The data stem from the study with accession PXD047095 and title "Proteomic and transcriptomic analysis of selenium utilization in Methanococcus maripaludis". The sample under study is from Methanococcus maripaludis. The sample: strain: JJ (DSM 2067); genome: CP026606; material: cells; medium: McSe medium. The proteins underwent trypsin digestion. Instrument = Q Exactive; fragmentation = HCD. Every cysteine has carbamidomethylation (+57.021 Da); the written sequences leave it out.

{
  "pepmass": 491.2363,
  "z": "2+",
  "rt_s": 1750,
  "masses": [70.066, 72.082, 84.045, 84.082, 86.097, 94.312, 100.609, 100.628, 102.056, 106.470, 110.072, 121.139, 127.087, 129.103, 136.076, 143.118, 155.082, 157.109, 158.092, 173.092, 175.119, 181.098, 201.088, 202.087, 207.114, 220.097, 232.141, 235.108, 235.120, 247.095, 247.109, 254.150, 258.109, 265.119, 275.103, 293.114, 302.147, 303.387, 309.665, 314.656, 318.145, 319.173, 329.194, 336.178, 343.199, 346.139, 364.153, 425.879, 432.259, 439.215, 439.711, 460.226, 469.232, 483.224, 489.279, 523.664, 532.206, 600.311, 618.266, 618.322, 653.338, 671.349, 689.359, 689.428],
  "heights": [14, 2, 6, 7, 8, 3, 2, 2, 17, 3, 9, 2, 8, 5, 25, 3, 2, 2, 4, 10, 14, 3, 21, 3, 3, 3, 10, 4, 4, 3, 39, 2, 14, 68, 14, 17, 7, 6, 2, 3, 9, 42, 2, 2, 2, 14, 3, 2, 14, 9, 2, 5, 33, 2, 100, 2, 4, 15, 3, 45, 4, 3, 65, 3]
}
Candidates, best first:
1. EYAEGISGR | very strong
Chemical formula: C41H64N12O16; Error: +1.8 ppm; Explained intensity: 73%; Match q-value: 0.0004; Measured neutral mass: 980.458 Da
Fragment assignments:
m/z 175.119: y1
m/z 232.141: y2
m/z 319.173: y3
m/z 432.259: y4
m/z 489.279: y5
m/z 618.322: y6
m/z 309.665: y6^2+
m/z 689.359: y7
m/z 293.114: b2
m/z 364.153: b3
m/z 157.109: y1-18
m/z 158.092: y1-17
m/z 302.147: y3-17
m/z 600.311: y6-18
m/z 671.349: y7-18
m/z 336.178: y7-18^2+
m/z 275.103: b2-18
m/z 346.139: b3-18
m/z 532.206: b5-18
m/z 102.056: a1
m/z 265.119: a2
m/z 173.092: internal AE-28
m/z 201.088: internal AE
m/z 207.114: internal YA-28
m/z 235.108: internal YA
m/z 258.109: internal AEG
m/z 84.045: imm. E-18
m/z 86.097: imm. L/I
m/z 136.076: imm. Y